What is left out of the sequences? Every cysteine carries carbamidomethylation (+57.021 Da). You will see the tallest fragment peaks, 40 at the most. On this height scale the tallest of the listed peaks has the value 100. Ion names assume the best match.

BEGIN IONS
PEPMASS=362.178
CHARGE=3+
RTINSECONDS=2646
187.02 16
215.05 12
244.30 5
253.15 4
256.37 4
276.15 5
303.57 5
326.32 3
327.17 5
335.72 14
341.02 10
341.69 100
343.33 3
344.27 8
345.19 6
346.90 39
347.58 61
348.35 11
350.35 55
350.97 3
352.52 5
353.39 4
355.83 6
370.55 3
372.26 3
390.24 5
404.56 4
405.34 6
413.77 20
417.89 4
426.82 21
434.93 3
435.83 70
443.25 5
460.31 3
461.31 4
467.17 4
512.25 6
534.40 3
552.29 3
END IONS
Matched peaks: 276.15 is y(2)+ +TR | 390.24 is y(3)+ +N | 435.83 is y(7)++ | 215.05 is b(2)+ +TL | 467.17 is b(4)+ +LD[+23.9581] | 426.82 is y(7)-H2O++ | 187.02 is a(2)+
ID: TLLDIDNTR, carrying an aluminium ion in place of three protons (+23.958 Da) at an undetermined site - high, 90%
Protein: Keratin, type I cytoskeletal 9 (KRT9, P35527) | Species: Homo sapiens | Observed mass: 1083.512 Da

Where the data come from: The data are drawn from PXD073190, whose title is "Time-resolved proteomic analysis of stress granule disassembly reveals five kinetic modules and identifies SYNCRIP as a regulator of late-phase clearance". Origin (species): Homo sapiens. Halo-FLAG-G3BP1 HEK293T cells were stressed with arsenite (300 µM, 30 min) and UV-crosslinked with the VL1 ligand during recovery. Stress granule cores were isolated by centrifugation and anti-FLAG IP, then analysed by label-free nanoLC-MS/MS on an LTQ Orbitrap. The sample: strain: HEK293T; material: stress granule cores (cells); genotype: Halo-FLAG-G3BP1 expression; treatment: sodium arsenite stress then recovery, VL1 UV crosslinking; dose: 300 µM arsenite, 30 min; extract: anti-FLAG immunoprecipitation of G3BP1-proximal proteins. For digestion, trypsin was used. The measurements used LTQ Orbitrap as the mass spectrometer and CID for fragmentation. MS2 resolution: low (0.5 m/z tolerance).